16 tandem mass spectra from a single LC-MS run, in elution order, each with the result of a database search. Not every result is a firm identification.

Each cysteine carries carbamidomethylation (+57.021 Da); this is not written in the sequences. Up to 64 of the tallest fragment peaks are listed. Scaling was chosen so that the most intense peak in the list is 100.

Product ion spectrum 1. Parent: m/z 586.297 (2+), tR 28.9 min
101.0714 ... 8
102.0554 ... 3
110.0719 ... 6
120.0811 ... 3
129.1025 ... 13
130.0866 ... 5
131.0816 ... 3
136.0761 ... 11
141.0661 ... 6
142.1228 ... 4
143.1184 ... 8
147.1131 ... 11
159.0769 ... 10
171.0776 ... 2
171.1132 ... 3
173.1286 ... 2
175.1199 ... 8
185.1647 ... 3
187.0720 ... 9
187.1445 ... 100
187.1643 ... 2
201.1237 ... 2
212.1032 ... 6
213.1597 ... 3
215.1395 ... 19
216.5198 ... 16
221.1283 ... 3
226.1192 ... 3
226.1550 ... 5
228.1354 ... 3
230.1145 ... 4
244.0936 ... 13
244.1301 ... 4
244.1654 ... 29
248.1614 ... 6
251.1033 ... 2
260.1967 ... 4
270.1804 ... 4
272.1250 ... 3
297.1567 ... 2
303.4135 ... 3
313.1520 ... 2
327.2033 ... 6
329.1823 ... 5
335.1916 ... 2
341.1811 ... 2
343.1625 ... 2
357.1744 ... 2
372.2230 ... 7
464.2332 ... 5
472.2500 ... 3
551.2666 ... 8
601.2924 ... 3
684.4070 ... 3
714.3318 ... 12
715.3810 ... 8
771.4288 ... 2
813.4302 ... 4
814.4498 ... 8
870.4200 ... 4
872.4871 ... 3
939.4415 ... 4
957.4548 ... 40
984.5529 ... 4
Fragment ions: y1 147.11; y4 464.23; y5 551.27; y6 714.33; y8 870.42; y9 957.45; b2 215.14; y1-H2O 129.10; y1-NH3 130.09; y9-H2O 939.44; b4-H2O 341.18; a2 187.14; int. IS-CO 173.13; int. IS 201.12; int. SGV-H2O 226.12; int. SGV 244.13; int. YS 251.10; Y immonium 136.08
Proposed peptide: TISGVYSSE[+14.0157]SK (50%) / something else (50%)

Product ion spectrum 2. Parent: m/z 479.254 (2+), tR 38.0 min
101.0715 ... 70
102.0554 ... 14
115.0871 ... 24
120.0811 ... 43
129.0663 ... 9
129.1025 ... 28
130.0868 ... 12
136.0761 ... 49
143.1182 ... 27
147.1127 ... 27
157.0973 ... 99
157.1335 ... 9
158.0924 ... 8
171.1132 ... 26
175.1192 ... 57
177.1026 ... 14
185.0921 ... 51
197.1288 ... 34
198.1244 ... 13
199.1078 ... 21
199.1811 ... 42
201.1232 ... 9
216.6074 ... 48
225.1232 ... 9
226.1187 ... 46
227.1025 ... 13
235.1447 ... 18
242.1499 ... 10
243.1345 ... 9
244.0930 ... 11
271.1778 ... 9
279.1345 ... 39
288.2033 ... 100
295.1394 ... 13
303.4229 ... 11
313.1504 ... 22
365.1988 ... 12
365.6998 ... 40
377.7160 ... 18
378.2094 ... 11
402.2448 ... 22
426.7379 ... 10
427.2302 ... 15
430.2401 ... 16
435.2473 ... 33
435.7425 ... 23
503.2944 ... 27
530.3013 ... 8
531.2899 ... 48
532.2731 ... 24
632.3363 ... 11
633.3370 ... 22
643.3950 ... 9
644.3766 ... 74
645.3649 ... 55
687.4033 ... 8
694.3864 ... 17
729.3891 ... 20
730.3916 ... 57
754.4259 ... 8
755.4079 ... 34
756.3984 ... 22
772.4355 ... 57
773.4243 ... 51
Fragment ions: y1 175.12; y2 288.20; y4 532.27; y6 773.42; y7++ 435.74; b2 185.09; b3 313.15; y1-NH3 158.09; y2-NH3 271.18; y6-H2O 755.41; y6-H2O++ 378.21; y7-H2O++ 426.74; b3-H2O 295.14; a2 157.10; Q immonium 101.07; E immonium 102.06
Proposed peptide: SPQLEN[+0.9840]LR (70%) / SPQLENLR via the M+1 peak (15%) / something else (15%)
Deamidation and a 13C precursor both add about 1 Da.

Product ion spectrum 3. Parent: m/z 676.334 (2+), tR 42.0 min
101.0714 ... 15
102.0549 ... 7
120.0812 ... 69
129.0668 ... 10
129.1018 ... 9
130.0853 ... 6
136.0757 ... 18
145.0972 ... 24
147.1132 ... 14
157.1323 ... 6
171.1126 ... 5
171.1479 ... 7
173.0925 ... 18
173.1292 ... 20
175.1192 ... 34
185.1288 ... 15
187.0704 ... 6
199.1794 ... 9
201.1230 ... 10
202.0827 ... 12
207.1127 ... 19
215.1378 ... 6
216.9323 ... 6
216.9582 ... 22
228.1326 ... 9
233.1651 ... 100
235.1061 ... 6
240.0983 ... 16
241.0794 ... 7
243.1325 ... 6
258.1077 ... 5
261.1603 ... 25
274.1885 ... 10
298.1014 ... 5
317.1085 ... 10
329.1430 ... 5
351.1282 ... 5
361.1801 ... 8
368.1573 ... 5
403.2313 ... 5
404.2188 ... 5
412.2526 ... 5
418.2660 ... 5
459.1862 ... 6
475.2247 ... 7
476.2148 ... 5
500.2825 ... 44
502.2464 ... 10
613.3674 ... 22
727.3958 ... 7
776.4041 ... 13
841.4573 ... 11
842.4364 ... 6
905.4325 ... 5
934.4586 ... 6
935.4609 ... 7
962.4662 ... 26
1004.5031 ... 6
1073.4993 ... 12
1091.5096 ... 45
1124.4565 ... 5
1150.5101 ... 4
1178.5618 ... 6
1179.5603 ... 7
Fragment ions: y1 175.12; y3 403.23; y4 500.28; y5 613.37; y7 842.44; y10 1179.56; b2 173.09; b4-H2O 329.14; a2 145.10; Y immonium 136.08
Proposed peptide: TASSYNN[+0.9840]IPLDR (40%) / TASSYNNIPLDR via the M+1 peak (30%) / TASSYN[+0.9840]NIPLDR (20%)

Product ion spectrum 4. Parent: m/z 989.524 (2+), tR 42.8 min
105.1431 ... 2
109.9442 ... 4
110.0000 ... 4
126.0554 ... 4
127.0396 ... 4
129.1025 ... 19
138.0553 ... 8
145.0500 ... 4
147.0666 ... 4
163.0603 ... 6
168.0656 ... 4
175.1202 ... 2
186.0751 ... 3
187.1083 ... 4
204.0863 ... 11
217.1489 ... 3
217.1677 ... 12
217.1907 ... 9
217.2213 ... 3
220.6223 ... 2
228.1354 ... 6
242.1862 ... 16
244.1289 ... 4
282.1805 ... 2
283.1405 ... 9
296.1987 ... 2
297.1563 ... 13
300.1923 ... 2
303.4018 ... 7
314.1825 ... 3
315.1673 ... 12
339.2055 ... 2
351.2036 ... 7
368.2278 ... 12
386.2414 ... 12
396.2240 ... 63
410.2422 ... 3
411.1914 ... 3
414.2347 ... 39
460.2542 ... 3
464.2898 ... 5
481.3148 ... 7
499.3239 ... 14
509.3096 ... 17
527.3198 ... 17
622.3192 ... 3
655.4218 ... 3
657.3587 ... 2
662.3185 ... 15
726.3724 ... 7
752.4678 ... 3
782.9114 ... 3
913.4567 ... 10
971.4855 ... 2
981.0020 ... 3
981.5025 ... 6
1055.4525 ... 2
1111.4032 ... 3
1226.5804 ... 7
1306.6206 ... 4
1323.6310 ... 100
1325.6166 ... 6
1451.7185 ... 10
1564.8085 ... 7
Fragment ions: y2 244.13; y7 913.46; y10 1226.58; y11 1323.63; y11++ 662.32; y12 1451.72; y12++ 726.37; y13 1564.81; y13++ 782.91; b3 228.14; b4 315.17; b5 414.23; b6 527.32; b7 655.42; b8 752.47; y11-NH3 1306.62; b4-H2O 297.16; b5-H2O 396.22; b6-H2O 509.31; a5 386.24; a6 499.32; precursor-NH3++ 981.00; int. SV 187.11; int. IK 242.19; int. LSV-H2O 282.18; int. LSV 300.19; int. PPTD 411.19; precursor-NH3++ isotope 981.50
Proposed peptide: GGLSVIKPPTDEQQQRPQ (90%)
Monoisotopic mass: 1977.0280 Da; Termini: one end was not made by the enzyme

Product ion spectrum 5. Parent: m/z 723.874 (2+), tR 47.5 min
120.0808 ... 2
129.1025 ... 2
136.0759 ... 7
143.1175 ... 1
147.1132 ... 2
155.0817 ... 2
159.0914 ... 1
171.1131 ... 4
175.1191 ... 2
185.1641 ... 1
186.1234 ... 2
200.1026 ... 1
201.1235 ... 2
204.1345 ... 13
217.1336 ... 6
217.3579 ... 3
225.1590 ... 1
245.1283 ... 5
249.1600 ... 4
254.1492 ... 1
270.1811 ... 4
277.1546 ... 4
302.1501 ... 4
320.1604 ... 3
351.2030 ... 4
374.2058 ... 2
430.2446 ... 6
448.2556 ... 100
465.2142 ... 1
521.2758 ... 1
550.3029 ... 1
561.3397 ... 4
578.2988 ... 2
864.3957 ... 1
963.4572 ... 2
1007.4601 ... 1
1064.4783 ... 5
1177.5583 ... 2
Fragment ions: y1 175.12; y10 1007.46; y11 1064.48; y12 1177.56; b2 171.11; b3 270.18; a2 143.12
Proposed peptide: VAVIGGGNTAMDSVR (90%)
Monoisotopic mass: 1445.7297 Da; Termini: one end was not made by the enzyme

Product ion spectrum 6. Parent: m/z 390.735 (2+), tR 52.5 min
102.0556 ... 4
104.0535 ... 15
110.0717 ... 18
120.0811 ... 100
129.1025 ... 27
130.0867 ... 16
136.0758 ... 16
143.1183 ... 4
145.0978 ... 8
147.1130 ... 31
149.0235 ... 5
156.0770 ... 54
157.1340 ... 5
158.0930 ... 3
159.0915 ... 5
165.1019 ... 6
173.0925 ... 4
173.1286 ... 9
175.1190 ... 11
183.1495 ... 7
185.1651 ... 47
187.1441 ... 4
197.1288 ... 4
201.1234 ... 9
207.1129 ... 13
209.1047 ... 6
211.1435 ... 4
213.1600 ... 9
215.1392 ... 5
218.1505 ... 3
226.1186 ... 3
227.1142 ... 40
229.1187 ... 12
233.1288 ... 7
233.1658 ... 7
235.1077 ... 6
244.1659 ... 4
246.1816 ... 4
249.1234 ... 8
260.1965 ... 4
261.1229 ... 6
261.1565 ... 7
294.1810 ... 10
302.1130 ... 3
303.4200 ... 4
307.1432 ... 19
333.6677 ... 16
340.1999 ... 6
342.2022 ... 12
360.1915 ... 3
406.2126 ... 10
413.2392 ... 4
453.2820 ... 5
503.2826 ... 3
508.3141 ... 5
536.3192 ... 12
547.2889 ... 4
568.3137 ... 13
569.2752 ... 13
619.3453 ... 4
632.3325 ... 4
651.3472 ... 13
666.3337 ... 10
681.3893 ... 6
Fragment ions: y1 156.08; y2 227.11; y3 340.20; y4 453.28; y5 568.31; y6 681.39; b2 213.16; y2-H2O 209.10; a2 185.17; int. LDL 342.20; int. DLIA 413.24; H immonium 110.07
Proposed peptide: VLDLIAH (90%) / VIDLIAH (10%)
I/L variants: identical fragment masses.
Monoisotopic mass: 779.4541 Da

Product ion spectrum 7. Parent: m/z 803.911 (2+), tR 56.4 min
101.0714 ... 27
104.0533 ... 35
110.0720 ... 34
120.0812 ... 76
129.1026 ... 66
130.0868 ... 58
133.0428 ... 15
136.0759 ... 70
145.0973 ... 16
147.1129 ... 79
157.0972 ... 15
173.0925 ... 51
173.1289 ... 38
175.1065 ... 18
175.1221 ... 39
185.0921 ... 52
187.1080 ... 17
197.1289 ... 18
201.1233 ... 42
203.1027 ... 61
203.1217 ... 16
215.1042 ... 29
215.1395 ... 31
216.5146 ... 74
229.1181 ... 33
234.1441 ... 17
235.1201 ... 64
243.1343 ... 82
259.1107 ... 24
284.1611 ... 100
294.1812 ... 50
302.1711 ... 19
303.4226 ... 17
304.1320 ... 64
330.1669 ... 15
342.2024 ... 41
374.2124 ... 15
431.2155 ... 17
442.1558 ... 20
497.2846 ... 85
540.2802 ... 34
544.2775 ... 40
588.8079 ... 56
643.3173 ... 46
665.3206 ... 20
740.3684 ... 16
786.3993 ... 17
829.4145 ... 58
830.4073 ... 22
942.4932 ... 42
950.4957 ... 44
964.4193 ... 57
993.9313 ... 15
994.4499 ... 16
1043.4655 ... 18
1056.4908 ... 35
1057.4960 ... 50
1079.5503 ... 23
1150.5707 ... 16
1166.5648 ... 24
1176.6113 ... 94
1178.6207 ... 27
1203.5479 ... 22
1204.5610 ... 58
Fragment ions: -
Proposed peptide: no peptide assigned

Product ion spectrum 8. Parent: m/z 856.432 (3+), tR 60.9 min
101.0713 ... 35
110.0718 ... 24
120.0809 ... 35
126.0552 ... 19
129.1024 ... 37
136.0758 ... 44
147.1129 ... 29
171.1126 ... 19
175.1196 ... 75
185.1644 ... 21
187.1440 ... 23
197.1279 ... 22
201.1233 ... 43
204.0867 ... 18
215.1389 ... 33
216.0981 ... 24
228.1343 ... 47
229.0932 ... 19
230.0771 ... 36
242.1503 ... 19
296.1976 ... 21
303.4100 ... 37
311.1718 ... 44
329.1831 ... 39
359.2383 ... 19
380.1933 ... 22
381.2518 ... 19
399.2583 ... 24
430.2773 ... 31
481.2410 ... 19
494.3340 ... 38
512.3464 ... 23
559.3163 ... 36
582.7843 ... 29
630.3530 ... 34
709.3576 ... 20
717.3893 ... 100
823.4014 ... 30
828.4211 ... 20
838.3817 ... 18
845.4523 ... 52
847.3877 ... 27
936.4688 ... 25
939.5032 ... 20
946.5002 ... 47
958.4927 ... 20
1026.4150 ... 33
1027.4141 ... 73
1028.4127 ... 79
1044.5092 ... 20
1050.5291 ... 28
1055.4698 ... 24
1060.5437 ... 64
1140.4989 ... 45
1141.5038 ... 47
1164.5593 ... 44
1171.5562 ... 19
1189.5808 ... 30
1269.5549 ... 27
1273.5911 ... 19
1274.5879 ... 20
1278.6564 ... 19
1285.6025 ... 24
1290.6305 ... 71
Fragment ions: y1 175.12; y3 359.24; y5 559.32; y6 630.35; y17++ 946.50; b2 216.10; b3 329.18; b3-H2O 311.17; b15-NH3++ 838.38; a1 101.07
Proposed peptide: QSLQAM[+15.9949]CSSLGKEKQIMAAELAR via the M+1 peak (55%) / QSLQAMCSSLGKEKQIM[+15.9949]AAELAR via the M+1 peak (5%) / something else (40%)
Too few site-determining ions to place the modification firmly.

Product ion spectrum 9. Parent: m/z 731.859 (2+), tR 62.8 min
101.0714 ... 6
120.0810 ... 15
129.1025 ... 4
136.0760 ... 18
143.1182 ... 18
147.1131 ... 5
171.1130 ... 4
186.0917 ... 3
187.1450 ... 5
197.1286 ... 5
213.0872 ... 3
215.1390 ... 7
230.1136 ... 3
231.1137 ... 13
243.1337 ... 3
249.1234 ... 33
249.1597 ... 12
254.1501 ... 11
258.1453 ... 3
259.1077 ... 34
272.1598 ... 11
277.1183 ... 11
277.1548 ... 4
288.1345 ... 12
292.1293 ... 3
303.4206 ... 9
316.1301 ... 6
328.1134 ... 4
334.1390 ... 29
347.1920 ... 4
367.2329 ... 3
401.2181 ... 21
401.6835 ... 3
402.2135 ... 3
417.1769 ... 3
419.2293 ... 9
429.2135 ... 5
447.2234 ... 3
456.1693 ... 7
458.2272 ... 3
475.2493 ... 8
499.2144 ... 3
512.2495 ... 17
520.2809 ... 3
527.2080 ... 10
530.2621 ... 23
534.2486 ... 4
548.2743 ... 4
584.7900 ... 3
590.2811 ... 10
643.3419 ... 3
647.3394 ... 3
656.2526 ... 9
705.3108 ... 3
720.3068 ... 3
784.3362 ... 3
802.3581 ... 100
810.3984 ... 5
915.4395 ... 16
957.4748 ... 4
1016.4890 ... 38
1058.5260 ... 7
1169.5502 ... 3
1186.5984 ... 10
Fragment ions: -
Proposed peptide: no reliable match

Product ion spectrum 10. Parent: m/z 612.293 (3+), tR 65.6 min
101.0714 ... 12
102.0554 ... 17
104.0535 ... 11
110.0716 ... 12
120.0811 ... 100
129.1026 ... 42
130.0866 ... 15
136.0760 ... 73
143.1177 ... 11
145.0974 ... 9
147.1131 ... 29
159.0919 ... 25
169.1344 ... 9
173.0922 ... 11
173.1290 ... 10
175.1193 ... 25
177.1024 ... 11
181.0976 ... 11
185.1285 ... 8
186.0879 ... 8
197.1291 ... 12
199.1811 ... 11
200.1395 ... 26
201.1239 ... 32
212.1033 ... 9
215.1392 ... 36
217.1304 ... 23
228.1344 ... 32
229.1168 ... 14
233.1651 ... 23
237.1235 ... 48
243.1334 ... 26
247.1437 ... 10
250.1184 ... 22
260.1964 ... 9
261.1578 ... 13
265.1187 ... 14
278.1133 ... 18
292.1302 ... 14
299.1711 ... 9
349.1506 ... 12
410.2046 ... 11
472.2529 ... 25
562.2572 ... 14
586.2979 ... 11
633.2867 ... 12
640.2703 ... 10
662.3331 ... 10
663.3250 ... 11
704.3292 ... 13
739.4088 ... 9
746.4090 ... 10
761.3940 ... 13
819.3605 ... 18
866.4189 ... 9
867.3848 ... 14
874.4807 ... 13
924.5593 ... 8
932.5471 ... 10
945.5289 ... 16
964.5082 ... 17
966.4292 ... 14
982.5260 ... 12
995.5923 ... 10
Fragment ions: y1 147.11; y2 261.16; y4 472.25; y5 586.30; b2 243.13; y1-H2O 129.10; y1-NH3 130.09; a2 215.14; E immonium 102.06; F immonium 120.08; W immonium 159.09
Proposed peptide: IESEGGFIETWNPNNK (75%) / something else (25%)

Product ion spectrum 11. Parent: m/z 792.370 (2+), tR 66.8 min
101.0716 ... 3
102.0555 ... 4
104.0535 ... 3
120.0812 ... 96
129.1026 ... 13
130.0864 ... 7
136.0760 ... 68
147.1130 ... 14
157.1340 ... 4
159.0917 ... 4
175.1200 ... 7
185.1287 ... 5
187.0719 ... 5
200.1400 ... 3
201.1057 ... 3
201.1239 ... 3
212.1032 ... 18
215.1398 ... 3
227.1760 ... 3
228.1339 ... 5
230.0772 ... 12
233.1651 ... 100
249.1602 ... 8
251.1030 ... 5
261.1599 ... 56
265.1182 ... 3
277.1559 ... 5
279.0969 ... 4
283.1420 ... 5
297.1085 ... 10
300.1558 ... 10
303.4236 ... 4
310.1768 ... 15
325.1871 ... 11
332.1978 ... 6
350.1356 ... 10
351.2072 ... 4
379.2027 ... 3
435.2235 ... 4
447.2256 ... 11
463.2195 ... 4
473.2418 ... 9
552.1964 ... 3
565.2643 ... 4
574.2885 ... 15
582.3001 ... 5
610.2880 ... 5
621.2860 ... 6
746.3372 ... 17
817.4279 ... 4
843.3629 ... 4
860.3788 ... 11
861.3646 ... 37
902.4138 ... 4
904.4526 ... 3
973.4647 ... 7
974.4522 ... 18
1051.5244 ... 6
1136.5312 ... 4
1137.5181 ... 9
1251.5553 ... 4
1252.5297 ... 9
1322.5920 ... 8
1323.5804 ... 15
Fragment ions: y1 147.11; y2 310.18; y3 473.24; y4 574.29; y6 746.34; y7 861.36; y8 974.45; y9 1137.52; y10 1252.53; y11 1323.58; b2 261.16; b3 332.20; b4 447.23; b5 610.29; y1-H2O 129.10; y1-NH3 130.09; y7-H2O 843.36; a2 233.17; int. LA-CO 157.13; int. LA 185.13; int. AD 187.07; int. YI-CO 249.16; int. DY-CO 251.10; int. TY 265.12; int. YI 277.16; int. DY 279.10; int. LAD 300.16; int. ADY 350.14; int. LADY 463.22; F immonium 120.08; Y immonium 136.08
Proposed peptide: FLADYIN[+0.9840]GDTYYK (99%)
Monoisotopic mass: 1582.7191 Da

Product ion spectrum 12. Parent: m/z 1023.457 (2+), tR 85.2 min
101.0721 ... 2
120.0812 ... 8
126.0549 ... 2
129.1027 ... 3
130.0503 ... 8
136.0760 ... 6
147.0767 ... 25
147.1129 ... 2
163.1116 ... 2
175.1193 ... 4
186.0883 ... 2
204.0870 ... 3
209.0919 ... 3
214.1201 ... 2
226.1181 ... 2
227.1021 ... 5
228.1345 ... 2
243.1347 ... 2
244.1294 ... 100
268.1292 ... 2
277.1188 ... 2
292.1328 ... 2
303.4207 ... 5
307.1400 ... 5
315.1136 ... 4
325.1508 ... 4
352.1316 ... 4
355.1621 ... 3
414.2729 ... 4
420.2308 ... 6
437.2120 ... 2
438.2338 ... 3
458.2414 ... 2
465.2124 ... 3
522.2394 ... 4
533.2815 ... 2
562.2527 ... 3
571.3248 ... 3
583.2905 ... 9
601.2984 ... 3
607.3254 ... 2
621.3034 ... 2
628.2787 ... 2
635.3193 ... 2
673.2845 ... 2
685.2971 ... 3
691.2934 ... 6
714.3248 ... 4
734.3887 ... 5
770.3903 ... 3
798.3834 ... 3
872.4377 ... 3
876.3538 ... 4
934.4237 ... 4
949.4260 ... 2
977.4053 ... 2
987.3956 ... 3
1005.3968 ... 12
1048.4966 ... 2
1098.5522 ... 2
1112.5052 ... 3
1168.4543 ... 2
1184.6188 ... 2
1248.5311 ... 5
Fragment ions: y1 147.08; y2 244.13; y8 934.42; y11 1248.53; b5 522.24; b6 635.32; b7 798.38; b10 1112.51; y1-NH3 130.05; y2-H2O 226.12; y2-NH3 227.10; y3-H2O 355.16; b5-CH4SO 458.24; b6-CH4SO 571.32; b7-CH4SO 734.39; b10-CH4SO 1048.50; a6 607.33; a7 770.39; int. FE 277.12; int. PGC 315.11; int. FGM[+15.9949] 352.13; int. PSTFE 562.25; int. PSTFEE 691.29; Q immonium 101.07; F immonium 120.08; Y immonium 136.08
Proposed peptide: GIFGM[+15.9949]IYPGCPSTFEEPQ (80%) / something else (20%)

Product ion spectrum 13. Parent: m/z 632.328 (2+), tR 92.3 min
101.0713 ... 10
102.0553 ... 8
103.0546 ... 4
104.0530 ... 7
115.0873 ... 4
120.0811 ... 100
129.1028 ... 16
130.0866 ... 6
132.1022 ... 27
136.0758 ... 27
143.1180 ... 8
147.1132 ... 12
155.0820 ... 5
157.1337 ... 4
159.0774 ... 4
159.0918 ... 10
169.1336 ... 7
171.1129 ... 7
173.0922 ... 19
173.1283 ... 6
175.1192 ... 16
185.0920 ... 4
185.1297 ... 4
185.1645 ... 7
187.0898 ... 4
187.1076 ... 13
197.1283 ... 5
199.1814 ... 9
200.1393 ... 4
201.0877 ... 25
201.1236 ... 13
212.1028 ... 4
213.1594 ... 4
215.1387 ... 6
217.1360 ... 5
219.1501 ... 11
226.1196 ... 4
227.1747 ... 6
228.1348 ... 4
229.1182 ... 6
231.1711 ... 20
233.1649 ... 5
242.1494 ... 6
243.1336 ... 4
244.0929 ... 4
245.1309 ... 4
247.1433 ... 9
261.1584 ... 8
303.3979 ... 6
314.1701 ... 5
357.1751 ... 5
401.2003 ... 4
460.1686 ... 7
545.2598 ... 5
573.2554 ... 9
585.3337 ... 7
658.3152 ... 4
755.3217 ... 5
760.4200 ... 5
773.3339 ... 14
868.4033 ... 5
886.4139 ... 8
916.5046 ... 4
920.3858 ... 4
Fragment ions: y1 132.10; y2 231.17; b2 201.09; b3 314.17; b4 401.20; b6 658.32; b7 773.33; b8 886.41; y2-H2O 213.16; b7-H2O 755.32; b8-H2O 868.40; a2 173.09; int. QDI 357.18; int. SEQD 460.17; Q immonium 101.07; E immonium 102.06; F immonium 120.08
Proposed peptide: AELSEQDIFVI (99%)
Monoisotopic mass: 1262.6394 Da; Termini: one end was not made by the enzyme

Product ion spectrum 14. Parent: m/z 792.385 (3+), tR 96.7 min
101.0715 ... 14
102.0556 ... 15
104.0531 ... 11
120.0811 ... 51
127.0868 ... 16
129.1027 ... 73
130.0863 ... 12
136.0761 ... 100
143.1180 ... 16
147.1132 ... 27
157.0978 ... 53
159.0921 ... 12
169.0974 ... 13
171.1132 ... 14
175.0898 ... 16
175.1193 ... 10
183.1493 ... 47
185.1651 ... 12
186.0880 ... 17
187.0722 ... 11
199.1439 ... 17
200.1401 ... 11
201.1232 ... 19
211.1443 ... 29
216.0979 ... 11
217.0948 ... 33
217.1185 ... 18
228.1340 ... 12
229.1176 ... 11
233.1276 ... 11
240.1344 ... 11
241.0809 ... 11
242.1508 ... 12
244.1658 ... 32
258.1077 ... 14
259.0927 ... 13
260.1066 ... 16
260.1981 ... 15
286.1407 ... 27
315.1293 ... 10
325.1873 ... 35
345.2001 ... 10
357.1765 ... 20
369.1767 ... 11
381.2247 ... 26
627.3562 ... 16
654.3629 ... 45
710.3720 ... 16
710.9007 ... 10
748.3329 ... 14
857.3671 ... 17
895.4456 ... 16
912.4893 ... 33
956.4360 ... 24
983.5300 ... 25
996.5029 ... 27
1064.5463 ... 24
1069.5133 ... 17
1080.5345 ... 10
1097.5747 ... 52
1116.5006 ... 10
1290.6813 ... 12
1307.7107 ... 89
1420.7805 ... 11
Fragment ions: y1 147.11; y2 260.20; y6 710.37; y8 895.45; y9 996.50; b3 260.11; b7 748.33; b11 1116.50; y1-H2O 129.10; y1-NH3 130.09; a2 175.09; int. PAA 240.13; int. GID 286.14; int. PAAE 369.18; E immonium 102.06; M immonium 104.05; F immonium 120.08; Y immonium 136.08
Proposed peptide: AMGIDPYPAAEYVTNAFSTDIK via the M+1 peak (90%)
Monoisotopic mass: 2373.1199 Da

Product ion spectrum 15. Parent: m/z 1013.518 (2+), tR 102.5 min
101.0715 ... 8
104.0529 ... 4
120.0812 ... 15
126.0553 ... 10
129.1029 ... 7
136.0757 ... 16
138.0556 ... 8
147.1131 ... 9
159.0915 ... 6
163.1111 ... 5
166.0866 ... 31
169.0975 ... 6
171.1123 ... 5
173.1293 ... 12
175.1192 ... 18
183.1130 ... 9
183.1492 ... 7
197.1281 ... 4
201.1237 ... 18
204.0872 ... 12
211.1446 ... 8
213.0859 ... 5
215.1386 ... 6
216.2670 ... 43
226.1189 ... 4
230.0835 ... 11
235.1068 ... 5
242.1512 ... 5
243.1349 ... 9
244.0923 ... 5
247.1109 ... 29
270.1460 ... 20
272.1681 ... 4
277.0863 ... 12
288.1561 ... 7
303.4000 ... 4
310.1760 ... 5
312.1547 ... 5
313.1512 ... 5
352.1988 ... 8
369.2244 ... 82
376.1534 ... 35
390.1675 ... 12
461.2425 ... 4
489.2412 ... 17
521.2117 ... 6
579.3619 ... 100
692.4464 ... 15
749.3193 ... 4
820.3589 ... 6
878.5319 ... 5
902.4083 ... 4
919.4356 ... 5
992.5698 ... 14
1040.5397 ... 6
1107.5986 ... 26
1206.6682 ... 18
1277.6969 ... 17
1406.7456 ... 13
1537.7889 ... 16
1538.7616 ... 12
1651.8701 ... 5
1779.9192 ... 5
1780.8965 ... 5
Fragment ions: -
Proposed peptide: none found

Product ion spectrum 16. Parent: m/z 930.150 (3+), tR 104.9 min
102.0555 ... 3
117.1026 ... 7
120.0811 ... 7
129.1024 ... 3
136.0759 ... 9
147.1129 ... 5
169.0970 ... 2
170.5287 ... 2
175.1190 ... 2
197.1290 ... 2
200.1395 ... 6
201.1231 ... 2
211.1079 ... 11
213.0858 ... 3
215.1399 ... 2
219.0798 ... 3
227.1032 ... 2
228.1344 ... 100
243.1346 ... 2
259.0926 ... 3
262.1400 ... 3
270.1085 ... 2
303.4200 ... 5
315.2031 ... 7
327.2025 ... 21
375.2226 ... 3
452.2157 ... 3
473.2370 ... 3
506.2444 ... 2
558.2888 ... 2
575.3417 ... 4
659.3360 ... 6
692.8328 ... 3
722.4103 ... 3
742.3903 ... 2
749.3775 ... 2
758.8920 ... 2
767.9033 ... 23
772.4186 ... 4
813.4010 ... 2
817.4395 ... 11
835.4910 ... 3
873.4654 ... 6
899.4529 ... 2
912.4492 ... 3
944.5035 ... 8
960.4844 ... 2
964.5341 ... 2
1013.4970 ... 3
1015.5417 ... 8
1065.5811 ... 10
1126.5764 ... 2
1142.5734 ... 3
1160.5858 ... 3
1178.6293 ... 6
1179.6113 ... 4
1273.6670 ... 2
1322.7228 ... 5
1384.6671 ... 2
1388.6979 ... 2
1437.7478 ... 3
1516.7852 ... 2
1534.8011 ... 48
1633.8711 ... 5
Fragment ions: -
Proposed peptide: none found

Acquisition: The protease here was trypsin. The fragments were produced by HCD.